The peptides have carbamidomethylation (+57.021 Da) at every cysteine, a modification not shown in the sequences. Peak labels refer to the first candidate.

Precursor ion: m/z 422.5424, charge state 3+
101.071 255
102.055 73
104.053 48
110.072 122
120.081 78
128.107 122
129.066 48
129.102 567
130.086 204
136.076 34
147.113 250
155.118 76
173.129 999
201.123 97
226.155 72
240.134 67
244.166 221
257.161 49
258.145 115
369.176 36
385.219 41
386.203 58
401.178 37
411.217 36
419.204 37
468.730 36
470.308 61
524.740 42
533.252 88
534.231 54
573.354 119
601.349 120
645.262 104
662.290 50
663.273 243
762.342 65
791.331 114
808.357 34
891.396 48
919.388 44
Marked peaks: 101.071 (imm. Q) | 102.055 (imm. E) | 120.081 (imm. F) | 129.102 (y(1)-H2O) | 130.086 (y(1)-NH3) | 147.113 (y(1)) | 173.129 (a(2)) | 201.123 (b(2)) | 257.161 (y(2)-H2O) | 258.145 (y(2)-NH3) | 385.219 (y(3)-H2O) | 386.203 (y(3)-NH3) | 401.178 (EDR internal) | 411.217 (y(6)^2) | 419.204 (DRF internal) | 468.730 (y(7)^2) | 524.740 (y(8)-NH3^2) | 533.252 (y(8)^2) | 534.231 (DRFD internal)
Peptide call: TVEDRFDQQK (prob. 0.90)
PTMs: none | Molecular formula: C53H84N16O20 | Calculated mass: 1264.6048 Da | Matched intensity: 63% | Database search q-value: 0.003 | Species: Mus musculus | Residues whose order the peaks leave open: T1-V2, R5-Q9

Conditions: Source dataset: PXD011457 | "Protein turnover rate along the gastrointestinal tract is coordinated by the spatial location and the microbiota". Species: Mus musculus. Epithelial cells were lysed in boiling SDS buffer, digested with LysC by FASP and fractionated by SAX into pH fractions. Mucus samples were prepared by FASP with guanidinium chloride. Analysis was by nanoLC-MS/MS on a Q Exactive. Fragmentation type: HCD.